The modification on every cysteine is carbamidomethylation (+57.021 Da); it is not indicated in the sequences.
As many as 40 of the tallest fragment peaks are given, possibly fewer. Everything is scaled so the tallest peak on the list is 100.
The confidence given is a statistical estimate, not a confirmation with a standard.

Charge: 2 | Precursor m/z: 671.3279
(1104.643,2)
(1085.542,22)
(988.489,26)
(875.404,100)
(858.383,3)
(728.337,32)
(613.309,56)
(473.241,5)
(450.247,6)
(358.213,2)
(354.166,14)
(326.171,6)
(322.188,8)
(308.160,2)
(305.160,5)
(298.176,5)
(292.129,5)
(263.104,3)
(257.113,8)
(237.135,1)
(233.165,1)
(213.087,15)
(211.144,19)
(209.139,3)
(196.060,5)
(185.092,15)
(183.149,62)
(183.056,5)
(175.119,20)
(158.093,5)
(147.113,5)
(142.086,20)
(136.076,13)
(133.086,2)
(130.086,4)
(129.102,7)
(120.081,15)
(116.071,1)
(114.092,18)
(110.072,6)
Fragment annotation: 875.40 = y6 | 183.15 = int. PI-CO | 613.31 = y4 | 728.34 = y5 | 988.49 = y7 | 1085.54 = y8 | 142.09 = b1 | 175.12 = y1 | 211.14 = int. PI | 114.09 = a1 | 185.09 = int. DP-CO | 120.08 = imm(F) | 213.09 = int. DP | 354.17 = b3 | 136.08 = imm(Y) | 322.19 = y2 | 257.11 = b2 | 326.17 = a3 | 450.25 = y3 | 158.09 = y1-NH3 | 305.16 = y2-NH3 | 473.24 = int. DPIF | 292.13 = int. YQ | 858.38 = y6-NH3 | 263.10 = int. FD | 358.21 = int. PIF
Best candidate: [Acetyl]-VDPIFDYQFR
How sure: 99%
Mods: acetylation on the N-terminus
Calculated monoisotopic mass: 1340.6401 Da
Matched intensity: 91%
Order not fixed by the main ion series: none

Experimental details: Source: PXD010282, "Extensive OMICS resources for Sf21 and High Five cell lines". The study's record names Spodoptera frugiperda and Trichoplusia ni. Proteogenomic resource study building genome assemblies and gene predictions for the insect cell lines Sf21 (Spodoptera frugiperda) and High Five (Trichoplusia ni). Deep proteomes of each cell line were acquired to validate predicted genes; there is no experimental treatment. Recorded for this sample: strain: Sf21; material: cells; extract: tryptic peptides, high pH reversed-phase prefractionated; method: MaxQuant Andromeda peak list, HCD FTMS. Protease for the digest: trypsin. These are deconvoluted peaks, so an ion of higher charge, the precursor included, can appear at its 1+ m/z.